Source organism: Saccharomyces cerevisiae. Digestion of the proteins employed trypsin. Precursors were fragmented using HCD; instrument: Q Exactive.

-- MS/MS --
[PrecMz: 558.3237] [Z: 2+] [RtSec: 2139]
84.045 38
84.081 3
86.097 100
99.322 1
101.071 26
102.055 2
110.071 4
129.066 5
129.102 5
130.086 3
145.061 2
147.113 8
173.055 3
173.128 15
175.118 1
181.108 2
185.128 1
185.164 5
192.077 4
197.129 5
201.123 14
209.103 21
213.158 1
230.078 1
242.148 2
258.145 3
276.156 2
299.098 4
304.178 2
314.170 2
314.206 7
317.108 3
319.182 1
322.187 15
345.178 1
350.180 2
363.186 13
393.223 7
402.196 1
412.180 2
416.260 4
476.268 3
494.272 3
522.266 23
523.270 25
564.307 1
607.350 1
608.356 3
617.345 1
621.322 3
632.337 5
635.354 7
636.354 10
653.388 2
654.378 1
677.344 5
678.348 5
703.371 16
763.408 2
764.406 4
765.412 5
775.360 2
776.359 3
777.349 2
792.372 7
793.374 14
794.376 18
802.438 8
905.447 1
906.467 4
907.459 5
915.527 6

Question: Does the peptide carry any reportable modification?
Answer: No.

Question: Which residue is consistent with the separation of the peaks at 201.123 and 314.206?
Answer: The separation is 113.083, consistent with leucine or isoleucine (L/I) at residue mass 113.084.

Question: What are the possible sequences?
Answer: SILVATDVAAR
Confidence: very strong
Other candidates: -

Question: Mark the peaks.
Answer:
175.118 → y1
416.260 → y4
632.337 → y6
703.371 → y7
802.438 → y8
915.527 → y9
201.123 → b2
314.206 → b3
173.128 → a2
242.148 → int. VAA
86.097 → imm. L/I

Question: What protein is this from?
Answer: ATP-dependent rRNA helicase RRP3 (RRP3, P38712), residues 373 to 383.

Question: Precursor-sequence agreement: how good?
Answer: -1.6 ppm, based on a calculated m/z of 558.3246.

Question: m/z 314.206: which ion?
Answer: Assignment for m/z 314.206: b3, i.e. the first 3 residues (SIL), charge 1+.

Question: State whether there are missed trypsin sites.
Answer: No, none.